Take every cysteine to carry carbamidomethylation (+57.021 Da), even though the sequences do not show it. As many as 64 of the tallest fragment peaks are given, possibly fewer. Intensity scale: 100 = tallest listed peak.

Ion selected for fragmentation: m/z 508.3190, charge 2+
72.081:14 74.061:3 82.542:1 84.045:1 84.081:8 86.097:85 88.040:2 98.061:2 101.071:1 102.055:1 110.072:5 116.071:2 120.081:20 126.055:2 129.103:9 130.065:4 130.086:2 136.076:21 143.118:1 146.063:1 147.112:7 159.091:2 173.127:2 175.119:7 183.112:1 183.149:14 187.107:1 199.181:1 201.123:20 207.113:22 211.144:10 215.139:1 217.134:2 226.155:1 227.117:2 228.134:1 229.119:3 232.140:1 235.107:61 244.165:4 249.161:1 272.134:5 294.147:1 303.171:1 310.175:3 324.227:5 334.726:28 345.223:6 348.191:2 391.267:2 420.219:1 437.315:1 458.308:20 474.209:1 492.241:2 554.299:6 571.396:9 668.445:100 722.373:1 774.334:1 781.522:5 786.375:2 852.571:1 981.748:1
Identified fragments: {"imm. L/I": 86.097, "imm. Y": 136.076, "y1": 175.119, "IP-CO internal": 183.149, "a2": 207.113, "IP internal": 211.144, "y2": 232.140, "b2": 235.107, "IPI internal": 324.227, "y6++": 334.726, "y3": 345.223, "b3": 348.191, "y7++": 391.267, "IPII internal": 437.315, "y4": 458.308, "y5": 571.396, "y6": 668.445, "y7": 781.522, "y8": 852.571}
Sequence: YAIPIIIGR
Probability: 0.99
Other candidates: none found
Modifications: none
Elemental formula: C49H82N12O11
Calculated monoisotopic mass: 1014.6226 Da
Mass error: +0.8 ppm
Bonds covered: 8 of 8
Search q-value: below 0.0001
Neutral mass: 1014.623 Da
Stretches of unproven order: none

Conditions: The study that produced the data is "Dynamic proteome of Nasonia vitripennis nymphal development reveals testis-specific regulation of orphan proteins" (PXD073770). The sample comes from Nasonia vitripennis. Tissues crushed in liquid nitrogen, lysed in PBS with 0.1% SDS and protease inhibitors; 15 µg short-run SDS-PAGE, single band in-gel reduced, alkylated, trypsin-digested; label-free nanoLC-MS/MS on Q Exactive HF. The protein sample was treated with trypsin for digestion. Measured on Q Exactive HF.